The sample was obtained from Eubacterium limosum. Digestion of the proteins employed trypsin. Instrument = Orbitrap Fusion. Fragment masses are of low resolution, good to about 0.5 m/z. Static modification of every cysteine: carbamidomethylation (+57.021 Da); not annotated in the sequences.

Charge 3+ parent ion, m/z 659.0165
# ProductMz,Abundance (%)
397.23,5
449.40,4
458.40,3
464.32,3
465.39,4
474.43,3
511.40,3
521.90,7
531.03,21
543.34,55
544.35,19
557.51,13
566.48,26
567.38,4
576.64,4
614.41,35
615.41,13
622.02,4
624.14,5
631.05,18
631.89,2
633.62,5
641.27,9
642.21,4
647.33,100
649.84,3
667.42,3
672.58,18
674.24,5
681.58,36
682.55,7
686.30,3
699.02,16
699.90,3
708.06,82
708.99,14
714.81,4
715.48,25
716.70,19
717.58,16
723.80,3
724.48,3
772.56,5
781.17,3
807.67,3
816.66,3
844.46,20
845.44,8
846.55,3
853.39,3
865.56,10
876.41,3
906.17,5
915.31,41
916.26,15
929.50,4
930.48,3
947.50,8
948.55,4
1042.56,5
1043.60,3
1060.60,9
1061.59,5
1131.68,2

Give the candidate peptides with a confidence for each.
ETLANYLAAIAETAPEAVK
Reliability: firm
Alternative assignments: none found

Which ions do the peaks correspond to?
ion	m/z
b4-H2O	397.23
y9^2+	458.40
b10^2+	531.03
y5	543.34
y5 M+1	544.35
b11-H2O^2+	557.51
b11^2+	566.48
y6	614.41
y6 M+1	615.41
b12^2+	631.05
b13-H2O^2+	672.58
b13^2+	681.58
b14-H2O^2+	708.06
y7	715.48
y16^2+	816.66
y8	844.46
y8 M+1	845.44
b17^2+	865.56
b8	876.41
b18^2+	915.31
b9-H2O	929.50
b9	947.50
b9 M+1	948.55
b10-H2O	1042.56
b10	1060.60
b10 M+1	1061.59
b11	1131.68

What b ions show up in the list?
b8, b9, b10, b11, b12, b13, b17 and b18.

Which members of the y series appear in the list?
y5, y6, y7, y8, y9 and y16.

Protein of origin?
Pyruvate:ferredoxin oxidoreductase (nifJ, A0AAC9W427), residues 889 to 907.

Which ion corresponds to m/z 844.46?
Assignment for m/z 844.46: y8, i.e. the last 8 residues (ETAPEAVK), charge 1+.